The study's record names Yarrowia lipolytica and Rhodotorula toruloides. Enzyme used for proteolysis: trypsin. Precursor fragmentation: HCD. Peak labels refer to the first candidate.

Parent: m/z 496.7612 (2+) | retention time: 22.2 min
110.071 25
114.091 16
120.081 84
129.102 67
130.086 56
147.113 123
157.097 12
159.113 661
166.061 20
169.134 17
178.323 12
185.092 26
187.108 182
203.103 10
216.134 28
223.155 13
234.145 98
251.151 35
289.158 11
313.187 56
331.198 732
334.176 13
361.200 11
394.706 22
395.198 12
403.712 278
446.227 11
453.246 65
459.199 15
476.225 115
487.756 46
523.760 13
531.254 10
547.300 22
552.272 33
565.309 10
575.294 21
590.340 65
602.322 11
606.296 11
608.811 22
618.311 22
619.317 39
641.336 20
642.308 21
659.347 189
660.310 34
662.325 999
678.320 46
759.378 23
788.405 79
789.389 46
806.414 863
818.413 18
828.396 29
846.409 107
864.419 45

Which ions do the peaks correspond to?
{"y(1)": 147.113, "y(2)": 234.145, "y(3)": 331.198, "y(4)": 446.227, "y(5)": 602.322, "y(6)": 659.347, "y(7)": 806.414, "y(7)++": 403.712, "y(8)++": 453.246, "b(2)": 187.108, "b(3)": 334.176, "b(5)": 547.300, "b(6)": 662.325, "b(7)": 759.378, "b(8)": 846.409, "y(1)-H2O": 129.102, "y(1)-NH3": 130.086, "y(2)-H2O": 216.134, "y(3)-H2O": 313.187, "y(6)-H2O": 641.336, "y(7)-H2O": 788.405, "y(7)-NH3": 789.389, "y(7)-H2O++": 394.706, "y(7)-NH3++": 395.198, "b(8)-H2O": 828.396, "a(2)": 159.113, "a(8)": 818.413, "parent-H2O++": 487.756, "internal PS-CO": 157.097, "internal PS": 185.092, "internal FGR": 361.200, "internal FGRD": 476.225, "imm. F": 120.081}

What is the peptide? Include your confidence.
SVFGRDPSK (99%)

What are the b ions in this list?
b2, b3, b5, b6, b7 and b8.

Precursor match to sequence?
The m/z should be 496.7616 in theory, so the error is -0.9 ppm.